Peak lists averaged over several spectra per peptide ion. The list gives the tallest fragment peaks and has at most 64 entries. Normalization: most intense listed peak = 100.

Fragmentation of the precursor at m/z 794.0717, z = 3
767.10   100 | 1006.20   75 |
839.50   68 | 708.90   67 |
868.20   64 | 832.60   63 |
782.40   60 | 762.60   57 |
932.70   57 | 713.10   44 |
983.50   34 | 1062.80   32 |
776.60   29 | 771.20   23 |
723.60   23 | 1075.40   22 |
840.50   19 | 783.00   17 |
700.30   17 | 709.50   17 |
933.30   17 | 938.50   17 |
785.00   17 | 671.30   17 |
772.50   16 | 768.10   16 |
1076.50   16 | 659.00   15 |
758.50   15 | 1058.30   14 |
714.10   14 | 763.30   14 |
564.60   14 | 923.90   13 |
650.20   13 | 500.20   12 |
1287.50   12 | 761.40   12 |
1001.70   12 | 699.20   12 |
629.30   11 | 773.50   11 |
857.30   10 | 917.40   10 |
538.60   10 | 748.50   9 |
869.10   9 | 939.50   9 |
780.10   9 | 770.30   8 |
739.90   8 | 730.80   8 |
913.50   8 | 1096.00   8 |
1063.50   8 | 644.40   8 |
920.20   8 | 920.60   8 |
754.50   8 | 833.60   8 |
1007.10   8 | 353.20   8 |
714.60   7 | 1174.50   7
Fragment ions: 671.30 y5+ | 839.50 y7+ | 938.50 y8+ | 1075.40 y9+ | 659.00 y11++ | 723.60 y12++ | 832.60 y14++ | 868.20 y15++ | 932.70 y16++ | 1006.20 y17++ | 1062.80 y18++ | 708.90 y18+++ | 714.60 y12-H2O++ | 353.20 b3-NH3+ | 500.20 b4-NH3+ | 629.30 b5-NH3+ | 699.20 b6-H2O+ | 700.30 b6-NH3+ | 770.30 b7-H2O+ | 917.40 b8-H2O+ | 1174.50 b10-H2O+ | 644.40 b11-H2O++ | 762.60 b13-H2O++ | 771.20 b13++ or b7-NH3+ | 840.50 y7+ isotope | 939.50 y8+ isotope | 1076.50 y9+ isotope
Peptide call: QQIM(ox)EAAFEQLHVPAFYLTK
Posterior probability: 0.99
Modified residues: oxidation on M4 | Calculated monoisotopic mass: 2379.1933 Da | Matched intensity: 54% | Source protein: SWI/SNF and RSC complexes subunit arp42 (arp42, Q09849) | Position in protein: 112-131 | Species: Schizosaccharomyces pombe

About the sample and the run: The sample derives from Schizosaccharomyces pombe. Fragmentation = CID. Fragments were measured at unit resolution, so match them within 0.5 m/z.